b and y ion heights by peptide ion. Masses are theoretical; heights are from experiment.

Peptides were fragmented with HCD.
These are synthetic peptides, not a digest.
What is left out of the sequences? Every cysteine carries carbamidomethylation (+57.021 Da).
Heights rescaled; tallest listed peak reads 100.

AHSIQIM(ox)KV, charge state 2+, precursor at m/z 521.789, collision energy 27
209.103 100 b2
246.181 24 y2
296.135 17 b3
325.685 1 b6^2
393.217 13 y3
399.202 3 b7^2
409.219 5 b4
463.250 8 b8^2
486.271 37 y8^2
506.301 9 y4
537.278 13 b5
634.359 9 y5
650.362 17 b6
747.443 16 y6
797.397 38 b7
834.475 96 y7
925.492 2 b8

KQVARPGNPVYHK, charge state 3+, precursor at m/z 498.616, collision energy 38
147.113 64 y1
257.161 11 b2
284.172 100 y2
322.182 5 y5^2
426.246 28 b8^2
427.266 4 b4
447.235 48 y3
474.772 38 b9^2
524.307 33 b10^2
534.291 7 y9^2
546.303 11 y4
569.809 25 y10^2
605.838 9 b11^2
619.344 79 y11^2
643.356 30 y5
674.368 21 b12^2
683.373 50 y12^2
851.485 30 b8
911.473 21 y8
1047.606 17 b10
1138.612 5 y10
1210.669 17 b11

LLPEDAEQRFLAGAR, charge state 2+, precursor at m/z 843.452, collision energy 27
175.119 19 y1
227.175 2 b2
303.178 3 y3
459.767 18 y8^2
559.807 100 y10^2
617.320 26 y11^2
634.367 3 y6
730.368 44 y13^2
768.377 4 b7
918.527 10 y8
1052.537 4 b9
1118.607 2 y10
1511.785 3 b14

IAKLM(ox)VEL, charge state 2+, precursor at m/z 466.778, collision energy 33
132.102 100 y1
185.128 23 b2
287.175 15 b5^2
313.223 9 b3
336.709 8 b6^2
401.231 5 b7^2
426.307 13 b4
507.248 4 y4
573.343 49 b5
620.332 3 y5
672.411 38 b6
748.427 27 y6
801.454 30 b7
819.464 51 y7

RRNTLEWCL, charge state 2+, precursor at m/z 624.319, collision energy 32
132.102 11 y1
264.654 5 b4^2
292.133 62 y2
313.210 9 b2
321.196 7 b5^2
385.717 100 b6^2
427.252 7 b3
478.212 13 y3
478.757 25 b7^2
558.772 33 b8^2
770.427 19 b6
956.506 6 b7

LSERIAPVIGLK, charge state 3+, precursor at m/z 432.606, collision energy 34
147.113 52 y1
201.123 6 b2
215.655 1 y4^2
243.637 5 b4^2
260.197 19 y2
300.179 2 b5^2
313.715 14 y6^2
317.218 56 y3
335.698 4 b6^2
384.224 6 b7^2
430.302 54 y4
433.758 2 b8^2
483.827 7 y9^2
486.267 31 b4
529.371 13 y5
548.348 15 y10^2
591.864 100 y11^2
599.351 13 b5
626.424 39 y6
670.388 38 b6
697.461 5 y7
866.509 19 b8
1036.615 12 b10

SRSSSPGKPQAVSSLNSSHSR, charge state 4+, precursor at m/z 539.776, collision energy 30
175.119 8 y1
200.109 9 y3^2
243.625 9 y4^2
262.151 22 y2
287.141 14 y5^2
344.162 28 y6^2
394.206 8 b8^2
394.879 8 b12^3
399.210 23 y3
457.232 100 y13^3
486.242 41 y4
487.736 10 y9^2
505.237 39 b5
542.281 22 b11^2
572.789 18 y11^2
573.274 55 y5
591.815 16 b12^2
635.331 11 b13^2
636.818 10 y12^2
659.311 42 b7
661.328 9 b20^3
678.847 46 b14^2
685.345 55 y13^2
687.317 59 y6
735.389 26 b15^2
787.406 57 b8
792.410 25 b16^2
974.465 10 y9

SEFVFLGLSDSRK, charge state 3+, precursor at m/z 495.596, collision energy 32
147.113 60 y1
217.082 59 b2
364.150 13 b3
381.709 17 y7^2
390.246 25 y3
438.251 29 y8^2
463.219 7 b4
511.785 48 y9^2
561.319 15 y10^2
592.305 50 y5
634.854 23 y11^2
705.389 16 y6
762.410 100 y7
875.495 37 y8
1022.563 25 y9

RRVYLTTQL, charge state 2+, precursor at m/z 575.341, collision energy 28
132.102 1 y1
260.160 1 y2
288.174 1 b4^2
313.210 1 b2
344.716 1 b5^2
361.208 1 y3
395.240 1 b6^2
412.278 1 b3
445.764 1 b7^2
462.256 1 y4
497.290 1 y8^2
509.793 2 b8^2
575.340 100 y5
575.341 100 b4
688.425 1 b5
738.403 1 y6
837.472 1 y7
890.521 1 b7
993.573 1 y8

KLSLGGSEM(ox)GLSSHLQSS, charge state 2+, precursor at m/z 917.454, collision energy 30
106.050 7 y1
242.186 28 b2
321.140 21 y3
329.218 20 b3
434.225 6 y4
442.302 21 b4
488.742 6 b10^2
499.324 6 b5
556.345 6 b6
571.283 36 y5
643.377 5 b7
658.315 25 y6
700.846 92 b14^2
745.348 27 y7
757.388 64 b15^2
772.420 15 b8
821.417 100 b16^2
853.407 11 y17^2
864.933 36 b17^2
915.453 23 y9
919.455 9 b9
976.477 7 b10
1062.488 6 y10
1089.561 12 b11
1176.593 12 b12
1263.625 18 b13
1278.563 6 y12
1335.584 5 y13
1392.606 17 y14

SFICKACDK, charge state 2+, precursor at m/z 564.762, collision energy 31
147.113 11 y1
235.108 57 b2
262.140 9 y2
348.192 10 b3
391.170 17 y6^2
422.170 16 y3
447.712 47 y7^2
493.208 31 y4
508.222 2 b4
521.246 16 y8^2
621.302 32 y5
707.354 4 b6
781.333 100 y6
867.385 3 b7
894.417 66 y7
982.412 5 b8

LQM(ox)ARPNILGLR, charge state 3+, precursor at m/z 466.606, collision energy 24
175.119 1 y1
229.658 1 y4^2
242.150 18 b2
286.200 1 y5^2
288.203 1 y2
308.665 2 b5^2
345.224 4 y3
357.192 1 b6^2
389.185 2 b3
391.748 1 y7^2
414.213 1 b7^2
458.309 4 y4
460.222 1 b4
469.798 3 y8^2
470.755 3 b8^2
505.317 16 y9^2
527.297 1 b9^2
555.808 1 b10^2
571.393 1 y5
578.835 100 y10^2
616.324 1 b5
642.864 23 y11^2
685.436 1 y6
782.488 2 y7
827.419 1 b7
940.503 1 b8

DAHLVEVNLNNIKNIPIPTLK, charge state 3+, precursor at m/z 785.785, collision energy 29
147.113 27 y1
187.071 2 b2
260.197 23 y2
286.194 4 y5^2
324.130 100 b3
361.245 5 y3
437.214 60 b4
458.297 80 y4
496.264 4 b9^2
512.332 16 y9^2
536.283 27 b5
568.874 3 y10^2
571.381 3 y5
610.307 11 b11^2
625.895 4 y11^2
665.325 16 b6
666.849 3 b12^2
668.434 46 y6
682.917 8 y12^2
739.459 7 y13^2
764.394 17 b7
781.518 6 y7
787.918 14 b14^2
796.480 9 y14^2
844.460 14 b15^2
846.014 13 y15^2
878.437 14 b8
892.986 4 b16^2
895.561 24 y8
910.536 42 y16^2
949.528 11 b17^2
960.070 63 y17^2
991.521 9 b9
1016.612 31 y18^2
1023.656 21 y9
1048.579 4 b19^2
1136.740 4 y10
1219.607 6 b11
1332.691 4 b12

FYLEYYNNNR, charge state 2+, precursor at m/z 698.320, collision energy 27
175.119 3 y1
289.162 3 y2
311.139 79 b2
403.205 5 y3
422.191 4 y6^2
424.223 18 b3
517.248 20 y4
543.254 6 y8^2
553.266 10 b4
624.786 3 y9^2
680.311 50 y5
716.329 3 b5
843.374 88 y6
879.392 1 b6
972.417 88 y7
1085.501 100 y8
1248.564 7 y9